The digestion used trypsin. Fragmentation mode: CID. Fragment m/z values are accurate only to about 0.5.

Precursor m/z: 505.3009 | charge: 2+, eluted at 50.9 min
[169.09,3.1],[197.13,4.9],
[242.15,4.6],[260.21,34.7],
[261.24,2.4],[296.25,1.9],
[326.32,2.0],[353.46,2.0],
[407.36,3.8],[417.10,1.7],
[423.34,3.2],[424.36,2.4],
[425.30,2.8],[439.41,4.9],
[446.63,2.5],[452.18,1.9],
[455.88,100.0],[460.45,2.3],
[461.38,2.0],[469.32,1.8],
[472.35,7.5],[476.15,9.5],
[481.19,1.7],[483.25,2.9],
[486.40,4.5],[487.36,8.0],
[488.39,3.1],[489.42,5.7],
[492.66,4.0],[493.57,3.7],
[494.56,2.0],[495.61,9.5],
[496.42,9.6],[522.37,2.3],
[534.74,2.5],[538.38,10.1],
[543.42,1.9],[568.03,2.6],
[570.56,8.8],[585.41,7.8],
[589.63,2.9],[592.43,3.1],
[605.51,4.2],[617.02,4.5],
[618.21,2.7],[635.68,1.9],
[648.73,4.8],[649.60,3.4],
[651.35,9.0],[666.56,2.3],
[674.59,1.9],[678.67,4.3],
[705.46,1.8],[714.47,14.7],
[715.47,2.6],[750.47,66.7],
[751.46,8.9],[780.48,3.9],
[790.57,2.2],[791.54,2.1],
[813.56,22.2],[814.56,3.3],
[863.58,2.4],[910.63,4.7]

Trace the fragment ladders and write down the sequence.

With m/z 505.3009 and charge 2+, the precursor has a neutral mass of 1008.587 Da.

y series, C-terminal residue first, counted from water plus a proton (19.018):
y2 260.21: +241.19 = possibly K/Q + L/I (order not shown)
y4 472.35: +212.14 = possibly D + P, or L/I + V (order not shown)
y5 585.41: +113.06 = L/I
y6 714.47: +129.06 = E
y7 813.56: +99.09 = V
y8 910.63: +97.07 = P
From the last y ion up to MH+: 98.96 = V

With a proton (1.007) as the starting point, the b ladder from the N-terminus reads:
b2 197.13: +196.12 = possibly P + V (order not shown)
b3 296.25: +99.12 = V
b4 425.30: +129.05 = E
b5 538.38: +113.08 = L/I
b7 750.47: +212.09 = possibly D + P, or L/I + V (order not shown)
b8 863.58: +113.11 = L/I
The gap from the last b ion to the whole peptide (MH+, less water) is 128.00, which corresponds to K/Q

The steps fix VPVEL[212.09]L(K/Q), where a mass stands for residues that they leave open. L is written for L/I.

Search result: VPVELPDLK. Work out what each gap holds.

- PD: calculated 212.080, observed 212.09
Peptide mass: 1008.586 Da (calculated).

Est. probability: 99%
Ions assigned:
455.88,y8^2
750.47,b7
260.21,y2
813.56,y7
714.47,y6
538.38,b5
496.42,precursor-18^2
751.46,b7 iso1
585.41,y5
472.35,y4
197.13,b2
910.63,y8
814.56,y7 iso1
169.09,a2
425.30,b4
715.47,y6 iso1
863.58,b8
296.25,b3